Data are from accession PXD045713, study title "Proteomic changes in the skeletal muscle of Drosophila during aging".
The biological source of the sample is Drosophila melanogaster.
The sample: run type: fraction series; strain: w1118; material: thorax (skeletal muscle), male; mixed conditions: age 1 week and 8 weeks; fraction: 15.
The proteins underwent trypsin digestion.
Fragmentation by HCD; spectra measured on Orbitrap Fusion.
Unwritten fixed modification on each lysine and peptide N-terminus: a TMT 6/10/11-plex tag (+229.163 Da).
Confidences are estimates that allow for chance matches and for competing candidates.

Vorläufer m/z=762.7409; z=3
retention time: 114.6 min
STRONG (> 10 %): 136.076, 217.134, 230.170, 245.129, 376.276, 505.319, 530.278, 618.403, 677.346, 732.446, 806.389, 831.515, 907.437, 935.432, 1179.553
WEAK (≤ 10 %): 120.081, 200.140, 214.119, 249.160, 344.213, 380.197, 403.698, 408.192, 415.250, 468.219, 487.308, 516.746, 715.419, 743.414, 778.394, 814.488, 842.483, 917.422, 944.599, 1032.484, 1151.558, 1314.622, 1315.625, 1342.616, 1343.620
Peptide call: NADFEEPFYIVNIEK [0.99]
Chemical formula: C101[13C]8H162N20[15N]2O31 | Precursor mass error: +1.0 ppm | Share of listed intensity explained: 94% | Backbone bonds with an ion: 14 of 14 | Source protein: Uncharacterized protein DmX (Rbcn-3A, Q24593) | Location: 1067-1081 | Taxon: Drosophila melanogaster | Measured neutral mass: 2285.201 Da | Residues whose order the peaks leave open: none
Assigned peaks: 120.081 (imm. F); 136.076 (imm. Y); 214.119 (internal VN); 217.134 (internal PF-28); 230.170 (intact tag); 245.129 (internal PF); 344.213 (b1); 376.276 (y1); 408.192 (internal PFY); 415.250 (b2); 487.308 (y2-18); 505.319 (y2); 530.278 (b3); 618.403 (y3); 677.346 (b4); 715.419 (y4-17); 732.446 (y4); 778.394 (a5); 806.389 (b5); 814.488 (y5-17); 831.515 (y5); 907.437 (a6); 917.422 (b6-18); 935.432 (b6); 944.599 (y6); 1032.484 (b7); 1151.558 (a8); 1179.553 (b8); 1314.622 (a9); 1315.625 (a9 iso1); 1342.616 (b9); 1343.620 (b9 iso1)